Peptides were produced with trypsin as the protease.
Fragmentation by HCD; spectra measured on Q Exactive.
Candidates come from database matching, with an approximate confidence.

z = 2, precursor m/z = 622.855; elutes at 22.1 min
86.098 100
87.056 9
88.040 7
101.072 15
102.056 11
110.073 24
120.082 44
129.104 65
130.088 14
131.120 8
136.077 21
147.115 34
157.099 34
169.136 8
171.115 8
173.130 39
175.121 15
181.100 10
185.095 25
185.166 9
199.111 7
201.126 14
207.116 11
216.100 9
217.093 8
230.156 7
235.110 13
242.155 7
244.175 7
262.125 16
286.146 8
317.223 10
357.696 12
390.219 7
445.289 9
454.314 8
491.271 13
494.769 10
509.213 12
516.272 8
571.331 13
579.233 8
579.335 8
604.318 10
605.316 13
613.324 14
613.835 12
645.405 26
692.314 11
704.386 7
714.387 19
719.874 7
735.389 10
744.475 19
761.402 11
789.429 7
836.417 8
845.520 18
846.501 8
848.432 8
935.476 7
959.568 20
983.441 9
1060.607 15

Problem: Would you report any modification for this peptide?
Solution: None.

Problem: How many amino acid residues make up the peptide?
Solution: It contains 12 residues.

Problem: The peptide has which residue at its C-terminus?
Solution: The residue is lysine (K).

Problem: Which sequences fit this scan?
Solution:
1. SPTNTVTVQGLK (0.99)

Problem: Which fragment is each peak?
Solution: 86.098 = imm. L/I, 87.056 = imm. N, 101.072 = imm. Q, 129.104 = y1-H2O, 130.088 = y1-NH3, 147.115 = y1, 157.099 = a2, 185.095 = b2, 286.146 = b3, 317.223 = y3, 445.289 = y4, 579.335 = y11(2+), 645.405 = y6, 744.475 = y7, 845.520 = y8, 959.568 = y9, 1060.607 = y10
Further peaks fit a co-eluting peptide: KTPVKEPNSENVDISSGGGVTGWK (4+, m/z 622.33): 390.219 = y3, 491.271 = y4, 704.386 = y7, 761.402 = y8, 935.476 = y10